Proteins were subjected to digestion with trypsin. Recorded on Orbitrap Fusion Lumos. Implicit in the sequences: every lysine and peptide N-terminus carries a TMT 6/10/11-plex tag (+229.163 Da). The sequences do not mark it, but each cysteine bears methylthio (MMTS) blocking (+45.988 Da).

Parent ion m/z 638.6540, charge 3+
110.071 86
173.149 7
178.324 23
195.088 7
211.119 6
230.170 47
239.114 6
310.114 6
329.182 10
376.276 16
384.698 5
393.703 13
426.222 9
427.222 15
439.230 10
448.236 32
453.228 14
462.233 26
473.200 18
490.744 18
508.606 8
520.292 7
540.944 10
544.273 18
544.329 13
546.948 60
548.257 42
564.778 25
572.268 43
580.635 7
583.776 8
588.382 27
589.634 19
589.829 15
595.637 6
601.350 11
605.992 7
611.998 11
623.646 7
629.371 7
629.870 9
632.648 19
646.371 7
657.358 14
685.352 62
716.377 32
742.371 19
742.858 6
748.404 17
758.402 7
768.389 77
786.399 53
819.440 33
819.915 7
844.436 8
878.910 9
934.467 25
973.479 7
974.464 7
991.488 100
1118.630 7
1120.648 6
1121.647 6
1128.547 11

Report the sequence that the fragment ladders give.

With a charge of 3+, the precursor at m/z 638.6540 amounts to 1912.940 Da as a neutral molecule.

y ladder, starting at 19.018 for water plus a proton, read from the C-terminus:
y ion 748.404: +729.386 = a gap (residues unknown)
y ion 819.440: +71.036 = A
y ion 934.467: +115.027 = D
y ion 991.488: +57.021 = G
y ion 1128.547: +137.059 = H
Intact peptide (MH+) less the final y ion: 785.40 = a gap (residues unknown)

The b series goes from the N-terminus, and its starting value is a proton (1.007):
b1 473.200: +472.193 = Y(+79.97) with the terminal +229.16
b2 572.268: +99.068 = V
b3 685.352: +113.084 = L/I
b4 786.399: +101.047 = T

Combined: Y[+79.9663]VLTHGDA<gap 729.386>. These steps give only the mass of each gap. Leu and Ile weigh the same, so both are written L.

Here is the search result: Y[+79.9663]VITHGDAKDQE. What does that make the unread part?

Gap 729.386 -> K[+229.1629]DQE (729.386)
Total: 1912.934 Da calculated, 1912.940 Da from the precursor.

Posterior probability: 99%
Ions assigned: 110.071 imm. H; 195.088 int(HG); 211.119 int(TH-CO); 230.170 intact tag; 239.114 int(TH); 310.114 int(HGD); 453.228 b5-H2O(2+); 462.233 b5(2+); 473.200 b1; 490.744 b6(2+); 544.273 a2; 544.329 int(DAK); 548.257 b7(2+); 564.778 y8(2+); 572.268 b2; 583.776 b8(2+); 601.350 int(KDQ); 605.992 precursor-H3PO4(3+); 632.648 precursor-H2O(3+); 657.358 a3; 685.352 b3; 748.404 y4; 758.402 a4; 768.389 b4-H2O; 786.399 b4; 819.440 y5; 819.915 b10(2+); 934.467 y6; 973.479 y7-H2O; 974.464 y7-NH3; 991.488 y7; 1128.547 y8